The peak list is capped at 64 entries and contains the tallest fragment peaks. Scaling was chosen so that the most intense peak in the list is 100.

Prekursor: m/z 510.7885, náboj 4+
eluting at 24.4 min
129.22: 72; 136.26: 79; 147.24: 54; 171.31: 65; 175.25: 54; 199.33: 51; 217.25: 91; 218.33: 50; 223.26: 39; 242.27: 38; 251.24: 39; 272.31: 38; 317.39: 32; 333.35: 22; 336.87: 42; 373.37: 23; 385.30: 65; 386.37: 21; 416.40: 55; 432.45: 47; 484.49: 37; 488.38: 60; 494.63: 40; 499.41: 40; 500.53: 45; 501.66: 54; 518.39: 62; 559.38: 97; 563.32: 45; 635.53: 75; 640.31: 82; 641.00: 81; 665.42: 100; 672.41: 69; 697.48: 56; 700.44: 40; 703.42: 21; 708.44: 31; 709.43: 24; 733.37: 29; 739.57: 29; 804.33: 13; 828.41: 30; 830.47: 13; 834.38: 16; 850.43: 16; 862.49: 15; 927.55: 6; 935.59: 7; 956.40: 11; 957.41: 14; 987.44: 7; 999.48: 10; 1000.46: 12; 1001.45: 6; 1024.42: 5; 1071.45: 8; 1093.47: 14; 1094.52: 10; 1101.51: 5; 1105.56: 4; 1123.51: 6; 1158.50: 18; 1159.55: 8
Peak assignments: b2 at 129.22 | y1 at 147.24 | b3 at 242.27 | y3 at 317.39 | y4 at 416.40 | y5 at 563.32 | b14(2+) at 739.57 | y15(2+) at 850.43 | b16(2+) or b8 at 862.49 | y9 at 935.59 | y17(2+) at 956.40 | b10 at 1105.56
Best match: AGIVHRLDKDTTGLM(ox)VVAK
ID confidence: 99%
PTMs: oxidation on M15; Elemental formula: C88H154N26O27S; Error: +2.5 ppm; Explained intensity: 16%; Precursor neutral mass: 2039.125 Da; Order not fixed by the main ion series: A1-G2, H5-D10, T11-L14, V17-A18

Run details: The proteins were cleaved with trypsin. Mass spectrometer: Orbitrap Fusion. Fragmentation method: HCD. Fragment masses are of low resolution, good to about 0.5 m/z.